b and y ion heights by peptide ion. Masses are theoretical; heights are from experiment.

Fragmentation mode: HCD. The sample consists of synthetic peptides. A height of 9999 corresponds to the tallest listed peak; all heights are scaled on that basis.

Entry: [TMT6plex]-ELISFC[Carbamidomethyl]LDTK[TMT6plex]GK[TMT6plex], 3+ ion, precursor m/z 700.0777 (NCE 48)
359.213   9999 = b(1)
376.276   1000 = y(1)
395.781   100 = y(3)^2+
433.297   2099 = y(2)
446.305   800 = y(4)^2+
472.297   4699 = b(2)
585.381   1600 = b(3)
672.413   1200 = b(4)
790.555   100 = y(3)
819.481   300 = b(5)
891.603   200 = y(4)
979.512   100 = b(6)
1207.623   100 = b(8)

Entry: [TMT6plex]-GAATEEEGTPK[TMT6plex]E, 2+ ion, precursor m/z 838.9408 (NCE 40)
287.192   2099 = b(1)
358.229   3401 = b(2)
429.266   3401 = b(3)
445.245   900 = y(6)^2+
530.314   1600 = b(4)
602.371   9999 = y(3)
659.356   3401 = b(5)
703.419   800 = y(4)
760.440   2700 = y(5)
765.414   800 = b(11)^2+
788.399   3200 = b(6)
889.483   1600 = y(6)
917.441   1600 = b(7)
974.463   2400 = b(8)
1018.525   900 = y(7)
1075.510   2400 = b(9)

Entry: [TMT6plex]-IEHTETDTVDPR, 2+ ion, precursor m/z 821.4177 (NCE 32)
175.119   500 = y(1)
272.172   9999 = y(2)
343.254   200 = b(1)
472.297   500 = b(2)
587.315   200 = y(5)
609.356   400 = b(3)
710.403   200 = b(4)
839.446   300 = b(5)
1055.521   600 = b(7)
1170.539   100 = y(10)
1255.637   100 = b(9)
1299.581   100 = y(11)
1370.664   3899 = b(10)

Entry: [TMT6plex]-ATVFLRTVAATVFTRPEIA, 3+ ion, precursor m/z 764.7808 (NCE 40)
301.207   2346 = b(1)
429.234   3579 = y(4)
459.292   3828 = b(6)^2+
501.323   9257 = b(3)
509.816   2593 = b(7)^2+
585.336   2964 = y(5)
630.387   3457 = b(10)^2+
648.392   9999 = b(4)
680.911   9257 = b(11)^2+
730.445   9135 = b(12)^2+
761.476   3828 = b(5)
803.980   5185 = b(13)^2+
833.452   4321 = y(7)
854.503   3457 = b(14)^2+
996.568   2839 = y(18)^2+
1033.568   4196 = y(9)
1104.605   5429 = y(10)
1175.642   6049 = y(11)
1375.758   3579 = y(13)

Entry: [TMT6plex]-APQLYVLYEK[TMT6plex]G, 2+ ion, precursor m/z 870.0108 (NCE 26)
301.207   9999 = b(1)
398.260   200 = b(2)
433.297   2099 = y(2)
526.319   900 = b(3)
562.340   1100 = y(3)
639.403   1400 = b(4)
719.911   2099 = y(10)^2+
725.403   1999 = y(4)
802.466   1300 = b(5)
832.495   1600 = b(10)^2+
838.487   2300 = y(5)
901.534   1300 = b(6)
937.556   1400 = y(6)
1014.619   1000 = b(7)
1100.619   1400 = y(7)
1177.682   300 = b(8)
1213.703   800 = y(8)
1306.724   600 = b(9)
1438.814   3601 = y(10)

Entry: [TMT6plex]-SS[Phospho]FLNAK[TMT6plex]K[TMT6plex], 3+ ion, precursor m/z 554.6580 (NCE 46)
317.202   5898 = b(1)
367.270   1100 = y(2)^2+
376.276   9999 = y(1)
402.789   1800 = y(3)^2+
459.810   2400 = y(4)^2+
484.201   400 = b(2)
516.352   1999 = y(5)^2+
589.887   1500 = y(6)^2+
733.534   700 = y(2)
804.571   600 = y(3)
918.614   800 = y(4)

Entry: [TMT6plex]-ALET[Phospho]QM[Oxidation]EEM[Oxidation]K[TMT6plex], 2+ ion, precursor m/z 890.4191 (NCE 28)
301.207   6201 = b(1)
376.276   4699 = y(1)
414.291   7597 = b(2)
523.311   2800 = y(2)
543.334   9999 = b(3)
652.354   3000 = y(3)
724.348   1100 = b(4)
781.396   2300 = y(4)
852.407   1300 = b(5)
999.442   800 = b(6)
1056.490   3300 = y(6)
1128.485   800 = b(7)
1257.527   800 = b(8)

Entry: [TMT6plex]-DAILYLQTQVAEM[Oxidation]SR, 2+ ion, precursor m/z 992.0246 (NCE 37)
175.119   2500 = y(1)
262.151   1000 = y(2)
345.197   7402 = b(1)
409.186   400 = y(3)
416.234   9301 = b(2)
529.318   9999 = b(3)
609.266   200 = y(5)
642.402   7797 = b(4)
805.466   6000 = b(5)
918.550   3601 = b(6)
937.441   400 = y(8)
1046.608   1800 = b(7)
1065.499   400 = y(9)
1147.656   800 = b(8)
1178.583   700 = y(10)
1275.715   700 = b(9)
1341.647   400 = y(11)
1374.783   800 = b(10)
1445.820   600 = b(11)
1454.731   400 = y(12)
1567.815   200 = y(13)
1574.863   1899 = b(12)

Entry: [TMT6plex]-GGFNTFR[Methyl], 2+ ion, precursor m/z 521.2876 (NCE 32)
189.135   9999 = y(1)
287.192   800 = b(1)
336.203   800 = y(2)
344.213   700 = b(2)
437.251   500 = y(3)
491.282   1999 = b(3)
551.294   600 = y(4)
605.324   4299 = b(4)
698.362   400 = y(5)
706.372   7997 = b(5)
755.383   900 = y(6)
853.441   4499 = b(6)

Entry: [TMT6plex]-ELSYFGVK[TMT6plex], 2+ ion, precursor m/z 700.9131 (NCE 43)
359.213   9999 = b(1)
376.276   9198 = y(1)
472.297   4199 = b(2)
475.344   1400 = y(2)
532.366   3999 = y(3)
559.329   6000 = b(3)
679.434   2600 = y(4)
722.392   2500 = b(4)
842.497   1300 = y(5)
869.461   1600 = b(5)
926.482   2500 = b(6)
929.529   1200 = y(6)
1025.551   600 = b(7)
1042.613   600 = y(7)